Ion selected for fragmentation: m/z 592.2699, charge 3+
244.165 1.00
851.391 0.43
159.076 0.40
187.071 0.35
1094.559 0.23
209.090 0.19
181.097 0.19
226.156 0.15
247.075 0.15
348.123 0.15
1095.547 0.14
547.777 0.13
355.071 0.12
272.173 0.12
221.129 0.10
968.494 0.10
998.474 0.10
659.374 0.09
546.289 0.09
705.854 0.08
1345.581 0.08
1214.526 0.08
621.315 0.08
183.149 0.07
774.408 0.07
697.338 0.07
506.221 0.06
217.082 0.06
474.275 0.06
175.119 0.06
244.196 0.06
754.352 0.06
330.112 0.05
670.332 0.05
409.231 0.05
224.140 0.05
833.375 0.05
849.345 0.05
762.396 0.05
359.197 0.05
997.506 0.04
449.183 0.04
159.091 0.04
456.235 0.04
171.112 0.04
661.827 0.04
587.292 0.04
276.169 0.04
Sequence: GEMDTFPTFKFDDPK
Certainty: 90%
Elemental formula: C81H115N17O26S
Intensity explained: 46%
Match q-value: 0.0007
From protein: ATP synthase peripheral stalk subunit F6, mitochondrial (Atp5pf, P97450)
Position in protein: 85-99
Taxon: Mus musculus
Neutral mass: 1773.788 Da
Fragment ions: 244.165 = y2 +PK, 359.197 = y3 +D, 997.506 = y8, 1094.559 = y9 +P, 547.777 = y9^2, 621.315 = y10^2 +F, 187.071 = b2 +GE, 226.156 = y2-H2O, 159.076 = a2, 330.112 = internal-MDT-H2O, 348.123 = internal-MDT, 474.275 = internal-PTFK

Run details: Species sampled: Mus musculus. Proteolysis was carried out with trypsin. Acquisition details: instrument Orbitrap Exploris 480, fragmentation HCD.